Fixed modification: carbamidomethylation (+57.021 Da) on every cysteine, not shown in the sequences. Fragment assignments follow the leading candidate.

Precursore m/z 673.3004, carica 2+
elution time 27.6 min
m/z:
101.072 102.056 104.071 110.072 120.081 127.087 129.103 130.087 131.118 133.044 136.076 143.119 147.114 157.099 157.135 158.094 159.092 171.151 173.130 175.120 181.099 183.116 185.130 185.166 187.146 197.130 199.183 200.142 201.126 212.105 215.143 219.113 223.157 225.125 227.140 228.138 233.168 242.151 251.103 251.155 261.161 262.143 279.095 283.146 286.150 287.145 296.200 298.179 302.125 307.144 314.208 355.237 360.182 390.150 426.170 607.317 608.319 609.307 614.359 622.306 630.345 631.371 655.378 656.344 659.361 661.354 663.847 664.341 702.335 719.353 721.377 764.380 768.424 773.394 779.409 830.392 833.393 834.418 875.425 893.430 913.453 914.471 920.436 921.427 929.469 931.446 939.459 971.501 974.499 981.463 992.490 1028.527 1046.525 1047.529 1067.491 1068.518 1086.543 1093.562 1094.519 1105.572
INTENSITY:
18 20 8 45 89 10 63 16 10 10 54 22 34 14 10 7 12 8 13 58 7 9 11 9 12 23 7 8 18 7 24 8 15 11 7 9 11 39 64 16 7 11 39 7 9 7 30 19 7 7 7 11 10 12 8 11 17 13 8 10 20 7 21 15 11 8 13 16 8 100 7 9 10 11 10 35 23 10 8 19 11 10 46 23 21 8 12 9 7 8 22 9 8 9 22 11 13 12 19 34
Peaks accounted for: 102.06 -> imm. E; 120.08 -> imm. F; 136.08 -> imm. Y; 158.09 -> y1-NH3; 175.12 -> y1; 251.10 -> a2; 279.10 -> b2; 286.15 -> y2-H2O; 360.18 -> y6(2+); 426.17 -> b3; 622.31 -> y5; 702.34 -> y6-NH3; 719.35 -> y6; 833.39 -> y7; 920.44 -> y8; 1067.49 -> y9
Candidate peptides: {"DYFSNPGNFER": "99%"}
Elemental formula: C60H80N16O20
Error: +9.5 ppm
Intensity explained: 32%
Bonds covered: 6 of 10
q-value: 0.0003
Protein match: RAB11-binding protein RELCH (RELCH, Q9P260)
Residues the ladder does not order: D1-Y2, G7-E10

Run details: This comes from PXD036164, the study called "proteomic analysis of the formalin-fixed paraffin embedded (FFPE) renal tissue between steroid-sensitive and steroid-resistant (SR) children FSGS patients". The sample was sourced from Homo sapiens. Sample conditions: material: kidney biopsy, formalin-fixed paraffin-embedded; clinical group: focal segmental glomerulosclerosis (children). Enzymatic digestion was performed using trypsin. For these measurements the instrument was Q Exactive HF and fragmentation was done by HCD.